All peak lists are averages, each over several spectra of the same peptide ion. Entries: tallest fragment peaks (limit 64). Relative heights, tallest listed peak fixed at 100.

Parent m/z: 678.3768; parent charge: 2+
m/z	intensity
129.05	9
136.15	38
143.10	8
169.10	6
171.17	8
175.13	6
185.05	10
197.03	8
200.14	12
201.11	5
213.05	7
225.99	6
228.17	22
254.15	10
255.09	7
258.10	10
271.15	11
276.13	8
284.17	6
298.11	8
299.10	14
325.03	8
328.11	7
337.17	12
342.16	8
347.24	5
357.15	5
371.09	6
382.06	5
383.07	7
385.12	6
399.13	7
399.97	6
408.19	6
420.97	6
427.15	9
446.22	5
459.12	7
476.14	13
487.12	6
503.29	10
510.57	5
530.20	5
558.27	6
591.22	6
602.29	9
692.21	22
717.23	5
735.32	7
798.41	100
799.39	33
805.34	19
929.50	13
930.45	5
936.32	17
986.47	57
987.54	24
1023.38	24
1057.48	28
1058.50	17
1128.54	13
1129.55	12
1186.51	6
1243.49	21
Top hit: AGVAAGMPVVGVATR (0.99)
Modifications: none | Molecular formula: C58H102N18O17S | Cleavages seen: 12 of 14
Ion assignments:
mz,ion
129.05,b2+
175.13,y1+
200.14,a3+
228.17,b3+
258.10,y2-H2O+
271.15,a4+
276.13,y2+
299.10,b4+
342.16,a5+
347.24,y3+
399.13,a6+
427.15,b6+
446.22,y4+
503.29,y5+
530.20,a7+
558.27,b7+
602.29,y6+
798.41,y8+
799.39,y8+ isotope
929.50,y9+
930.45,y9+ isotope
986.47,y10+
987.54,y10+ isotope
1057.48,y11+
1058.50,y11+ isotope
1128.54,y12+

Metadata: The sample material stems from Zea mays. Fragmentation was carried out by HCD. Fragment m/z values are accurate only to about 0.5.